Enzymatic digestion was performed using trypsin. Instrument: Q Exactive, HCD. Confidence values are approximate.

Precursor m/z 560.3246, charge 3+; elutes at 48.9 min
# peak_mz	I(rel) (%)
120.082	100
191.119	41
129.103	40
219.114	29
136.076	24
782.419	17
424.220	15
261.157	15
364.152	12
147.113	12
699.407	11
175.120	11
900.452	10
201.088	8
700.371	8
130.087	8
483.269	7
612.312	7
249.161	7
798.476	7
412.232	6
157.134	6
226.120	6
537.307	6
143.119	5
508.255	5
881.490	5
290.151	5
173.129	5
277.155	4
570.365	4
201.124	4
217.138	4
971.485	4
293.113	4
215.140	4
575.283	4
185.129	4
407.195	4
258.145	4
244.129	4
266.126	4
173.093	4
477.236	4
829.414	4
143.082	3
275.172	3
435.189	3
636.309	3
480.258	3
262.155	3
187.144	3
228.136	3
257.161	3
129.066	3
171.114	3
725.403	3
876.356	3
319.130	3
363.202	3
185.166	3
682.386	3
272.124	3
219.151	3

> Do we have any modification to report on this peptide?
No, none.

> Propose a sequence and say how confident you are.
* KNLTLEVVGLEAHQK, firm

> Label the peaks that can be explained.
- 129.10: y1-H2O
- 130.09: y1-NH3
- 147.11: y1
- 226.12: b2-NH3
- 257.16: y2-H2O
- 258.15: y2-NH3
- 275.17: y2
- 363.20: y6^2
- 412.23: y3
- 483.27: y4
- 570.37: b5
- 612.31: y5
- 682.39: b6-NH3
- 699.41: b6
- 725.40: y6
- 782.42: y7
- 798.48: b7
- 881.49: y8

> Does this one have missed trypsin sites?
1, after K1.